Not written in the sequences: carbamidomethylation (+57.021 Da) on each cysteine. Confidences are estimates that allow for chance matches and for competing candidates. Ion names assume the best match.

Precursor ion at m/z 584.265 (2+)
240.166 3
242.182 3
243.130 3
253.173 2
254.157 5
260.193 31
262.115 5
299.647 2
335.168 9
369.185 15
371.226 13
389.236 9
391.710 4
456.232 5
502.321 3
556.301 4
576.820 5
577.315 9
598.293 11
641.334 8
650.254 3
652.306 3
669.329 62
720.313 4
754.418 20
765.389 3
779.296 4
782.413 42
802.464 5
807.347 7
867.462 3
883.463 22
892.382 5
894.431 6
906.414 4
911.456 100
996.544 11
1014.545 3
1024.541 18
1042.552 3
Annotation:
720.31	y6
807.35	y7
906.41	y8
262.12	b2
Sequence: FNVSAEESER (55%); alternatively another sequence or form (45%)

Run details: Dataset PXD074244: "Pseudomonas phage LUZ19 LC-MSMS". Taxonomy: Pseudomonas phage LUZ19. Proteolysis was carried out with trypsin. The measurements were made on impact II.